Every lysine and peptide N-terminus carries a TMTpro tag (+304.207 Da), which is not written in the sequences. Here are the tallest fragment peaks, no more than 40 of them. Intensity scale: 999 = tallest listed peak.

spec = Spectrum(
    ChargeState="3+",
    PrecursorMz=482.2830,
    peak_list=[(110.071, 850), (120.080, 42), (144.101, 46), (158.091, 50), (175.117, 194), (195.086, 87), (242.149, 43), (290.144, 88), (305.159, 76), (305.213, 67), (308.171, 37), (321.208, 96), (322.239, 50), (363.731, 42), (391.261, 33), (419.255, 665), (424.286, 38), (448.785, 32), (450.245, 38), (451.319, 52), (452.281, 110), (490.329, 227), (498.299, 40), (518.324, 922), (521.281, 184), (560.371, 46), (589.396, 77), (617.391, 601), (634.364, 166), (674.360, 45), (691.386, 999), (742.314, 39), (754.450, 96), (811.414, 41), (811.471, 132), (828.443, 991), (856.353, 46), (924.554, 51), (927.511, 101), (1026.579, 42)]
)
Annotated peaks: 175.117 y1, 450.245 y3, 521.281 y4, 634.364 y5, 691.386 y6, 828.443 y7, 927.511 y8, 1026.579 y9, 419.255 b1, 518.324 b2, 617.391 b3, 754.450 b4, 811.471 b5, 924.554 b6, 498.299 b7(2+), 158.091 y1-NH3, 305.159 y2-NH3, 674.360 y6-NH3, 811.414 y7-NH3, 391.261 a1, 490.329 a2, 589.396 a3, 195.086 int HG, 242.149 int GLA, 308.171 int HGL, 110.071 Imm-H, 120.080 Imm-F, 305.213 tag ion
Call: NVVHGLAQFR, firm, 99%
Mods: only the fixed ones | Formula: C59[13C]7H106N18[15N]2O16 | Monoisotopic mass: 1443.8271 Da | Explained intensity: 91% | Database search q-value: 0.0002 | Protein: DENN domain-containing protein 4C (Dennd4c, A6H8H2) | Taxon: Mus musculus | Observed mass: 1443.827 Da | Residues whose order the peaks leave open: Q8-F9

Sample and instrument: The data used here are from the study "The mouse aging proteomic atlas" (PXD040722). Sample species: Mus musculus. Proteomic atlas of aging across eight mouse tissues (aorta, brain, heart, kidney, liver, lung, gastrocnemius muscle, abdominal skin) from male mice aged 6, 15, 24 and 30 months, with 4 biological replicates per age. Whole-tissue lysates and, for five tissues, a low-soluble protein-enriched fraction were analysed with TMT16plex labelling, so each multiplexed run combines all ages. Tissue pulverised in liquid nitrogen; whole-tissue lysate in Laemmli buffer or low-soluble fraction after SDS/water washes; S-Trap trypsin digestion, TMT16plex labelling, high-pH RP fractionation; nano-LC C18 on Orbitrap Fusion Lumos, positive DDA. Sample details: strain: C57BL/6J; genotype: wild type; mixed in run: ages 6, 15, 24 and 30 months. Proteins were subjected to digestion with trypsin. Instrument: Orbitrap Fusion Lumos.